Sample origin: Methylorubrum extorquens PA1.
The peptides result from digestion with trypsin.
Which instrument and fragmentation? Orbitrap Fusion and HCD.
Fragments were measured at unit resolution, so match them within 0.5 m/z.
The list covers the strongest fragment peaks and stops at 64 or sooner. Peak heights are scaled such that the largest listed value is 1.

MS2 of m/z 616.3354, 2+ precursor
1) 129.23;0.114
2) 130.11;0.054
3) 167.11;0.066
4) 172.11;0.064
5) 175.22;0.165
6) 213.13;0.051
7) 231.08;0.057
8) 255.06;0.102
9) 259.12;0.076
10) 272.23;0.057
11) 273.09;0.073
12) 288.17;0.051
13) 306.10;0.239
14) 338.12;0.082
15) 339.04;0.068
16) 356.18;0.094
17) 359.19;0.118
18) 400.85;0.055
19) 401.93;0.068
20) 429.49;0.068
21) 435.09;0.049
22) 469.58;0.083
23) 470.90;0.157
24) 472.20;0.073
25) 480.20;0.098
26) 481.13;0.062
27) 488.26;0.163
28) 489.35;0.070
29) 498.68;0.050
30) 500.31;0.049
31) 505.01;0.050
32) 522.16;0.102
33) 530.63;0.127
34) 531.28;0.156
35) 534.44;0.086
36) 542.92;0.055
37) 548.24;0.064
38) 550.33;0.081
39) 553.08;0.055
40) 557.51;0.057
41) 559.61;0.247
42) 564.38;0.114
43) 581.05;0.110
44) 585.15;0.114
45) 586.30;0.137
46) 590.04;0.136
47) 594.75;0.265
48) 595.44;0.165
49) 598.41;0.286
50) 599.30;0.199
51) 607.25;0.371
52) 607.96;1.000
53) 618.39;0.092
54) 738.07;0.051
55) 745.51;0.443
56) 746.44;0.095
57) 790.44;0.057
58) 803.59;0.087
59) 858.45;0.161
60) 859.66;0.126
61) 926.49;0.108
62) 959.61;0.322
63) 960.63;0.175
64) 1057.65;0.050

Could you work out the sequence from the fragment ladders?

The precursor at m/z 616.3354 with charge 2+ has a neutral mass of 1230.656 Da.

y series | from C-terminus | start H2O + H+ (19.018):
y1 175.22: +156.20 = R
y2 288.17: +112.95 = L/I
y3 359.19: +71.02 = A
y4 488.26: +129.07 = E
y6 745.51: +257.25 = maybe A + W, or C(+57.02) + P, or E + K/Q, or R + T; order not shown
y7 858.45: +112.94 = L/I
y8 959.61: +101.16 = T
Last y -> MH+ (whole peptide): 272.05 = residues not identified by this step

The b series is read from the N-terminus and starts from a proton (1.007):
b2 172.11: +171.10 = maybe G + N; order not shown
b3 273.09: +100.98 = T
b? 1057.65: +784.56 = residues not identified by this step
Last b ion to whole peptide (MH+, less water): 156.00 = R

What the steps support is [171.10 Da]TTL[257.25 Da]EALR; they leave the rest open. L = Leu or Ile.

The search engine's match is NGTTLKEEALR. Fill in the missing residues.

171.10 = NG (calculated 171.064)
257.25 = KE (calculated 257.138)
The whole peptide comes to 1230.657 Da, against 1230.656 measured.

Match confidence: 0.99
Annotation: y6 745.51, parent-H2O++ 607.25, y8 959.61, b6-NH3 598.41, y10++ 559.61, y8 isotope 960.63, y1 175.22, y4 488.26, y7 858.45, y3 359.19, b9-H2O 926.49, b3-H2O 255.06, y8++ 480.20, y6 isotope 746.44, b4-H2O 356.18, b3 273.09, y4 isotope 489.35, b2 172.11, y2 288.17, b10 1057.65